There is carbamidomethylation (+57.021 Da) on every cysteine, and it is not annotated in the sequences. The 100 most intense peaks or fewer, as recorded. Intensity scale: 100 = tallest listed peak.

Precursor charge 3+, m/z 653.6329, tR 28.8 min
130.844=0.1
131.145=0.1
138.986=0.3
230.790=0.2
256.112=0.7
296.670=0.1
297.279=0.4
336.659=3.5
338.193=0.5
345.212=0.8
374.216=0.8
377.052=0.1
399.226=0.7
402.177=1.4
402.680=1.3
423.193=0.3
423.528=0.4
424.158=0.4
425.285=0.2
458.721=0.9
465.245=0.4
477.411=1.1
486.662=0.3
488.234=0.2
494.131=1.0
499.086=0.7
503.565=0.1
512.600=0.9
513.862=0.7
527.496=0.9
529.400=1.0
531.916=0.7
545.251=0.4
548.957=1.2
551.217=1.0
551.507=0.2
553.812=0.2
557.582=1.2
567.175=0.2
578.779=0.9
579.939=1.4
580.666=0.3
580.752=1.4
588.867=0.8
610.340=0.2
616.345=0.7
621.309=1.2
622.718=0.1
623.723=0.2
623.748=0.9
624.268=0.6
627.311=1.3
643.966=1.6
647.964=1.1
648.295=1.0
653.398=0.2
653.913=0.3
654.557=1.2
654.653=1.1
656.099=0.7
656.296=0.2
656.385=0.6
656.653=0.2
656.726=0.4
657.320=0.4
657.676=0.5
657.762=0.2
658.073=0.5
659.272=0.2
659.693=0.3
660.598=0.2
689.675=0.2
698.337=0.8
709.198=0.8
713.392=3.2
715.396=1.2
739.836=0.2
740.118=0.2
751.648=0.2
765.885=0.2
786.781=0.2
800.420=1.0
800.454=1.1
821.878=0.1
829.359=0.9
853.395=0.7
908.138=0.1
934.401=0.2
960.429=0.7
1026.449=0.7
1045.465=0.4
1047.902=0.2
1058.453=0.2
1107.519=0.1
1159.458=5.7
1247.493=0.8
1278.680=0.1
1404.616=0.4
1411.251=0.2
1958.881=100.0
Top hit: RRDEDMLY(ph)SPELAQR (probable, 90%)
PTMs: phosphorylation on Y8; Formula: C78H128N25O30PS; Calculated mass: 1957.8717 Da; Precursor mass error: +2.6 ppm; Share of listed intensity explained: 73%; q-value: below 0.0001; Protein: WW domain-binding protein 11 (WBP11, Q9Y2W2); Organism: Homo sapiens; Order not shown by the fragments: R1-D5, E11-L12, A13-R15
Explained peaks:
- b_5++, 336.659
- y_3, 374.216
- b_6++, 402.177
- b_6++ isotope, 402.680
- b_7++, 458.721
- y_9++, 578.779
- y_5, 616.345
- b_9++, 623.748
- prec-NH3+++, 647.964
- prec-NH3+++ isotope, 648.295
- y_6, 713.392
- y_7, 800.420
- b_8, 1159.458
- prec, 1958.881

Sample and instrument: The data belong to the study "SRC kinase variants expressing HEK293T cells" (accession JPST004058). organism=Homo sapiens. Experimental condition: strain: HEK293T; material: cell lysate; extract: TiO2 phosphopeptide enrichment. Digested with trypsin.